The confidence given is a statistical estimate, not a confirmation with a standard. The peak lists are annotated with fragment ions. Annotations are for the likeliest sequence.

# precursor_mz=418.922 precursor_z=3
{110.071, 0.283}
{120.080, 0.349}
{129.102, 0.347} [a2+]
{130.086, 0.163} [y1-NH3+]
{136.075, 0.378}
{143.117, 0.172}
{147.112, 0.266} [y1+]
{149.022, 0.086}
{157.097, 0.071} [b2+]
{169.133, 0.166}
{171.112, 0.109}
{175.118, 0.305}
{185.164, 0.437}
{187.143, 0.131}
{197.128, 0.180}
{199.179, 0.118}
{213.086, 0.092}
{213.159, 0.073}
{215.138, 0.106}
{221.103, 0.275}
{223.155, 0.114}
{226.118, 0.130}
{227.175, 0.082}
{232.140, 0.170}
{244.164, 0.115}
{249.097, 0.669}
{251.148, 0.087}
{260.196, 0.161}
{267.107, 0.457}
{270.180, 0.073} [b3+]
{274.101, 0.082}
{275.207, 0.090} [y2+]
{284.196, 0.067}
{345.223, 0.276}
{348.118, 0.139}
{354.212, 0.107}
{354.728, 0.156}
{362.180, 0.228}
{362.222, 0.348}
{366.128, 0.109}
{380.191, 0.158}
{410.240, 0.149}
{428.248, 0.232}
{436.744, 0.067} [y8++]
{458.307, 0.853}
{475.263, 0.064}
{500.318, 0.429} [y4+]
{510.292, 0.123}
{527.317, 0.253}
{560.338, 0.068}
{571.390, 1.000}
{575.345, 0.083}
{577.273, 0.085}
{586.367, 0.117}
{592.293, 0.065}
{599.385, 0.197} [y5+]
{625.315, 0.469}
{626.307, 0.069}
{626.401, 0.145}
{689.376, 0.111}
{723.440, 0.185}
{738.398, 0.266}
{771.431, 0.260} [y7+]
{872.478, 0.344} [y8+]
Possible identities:
1. VGLLTGDVPQKK, probability 0.90
Mods: none | Matched intensity: 17% | Cleavages seen: 8 of 11 | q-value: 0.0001 | Residues the ladder does not order: V1-G2, G6-D7, P9-Q10

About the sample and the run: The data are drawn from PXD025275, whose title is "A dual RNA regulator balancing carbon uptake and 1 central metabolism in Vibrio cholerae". The material is from Vibrio cholerae O1 biovar El Tor str. N16961. Conditions of this sample: material: cell lysate immunoprecipitate; genotype: wild type with SPA-tagged vcdP over-expression plasmid; treatment: anti-FLAG pull-down; medium: LB; time: mid-log phase. The protein sample was treated with trypsin for digestion. The mass spectrometer used was Q Exactive Plus, with HCD as the fragmentation method.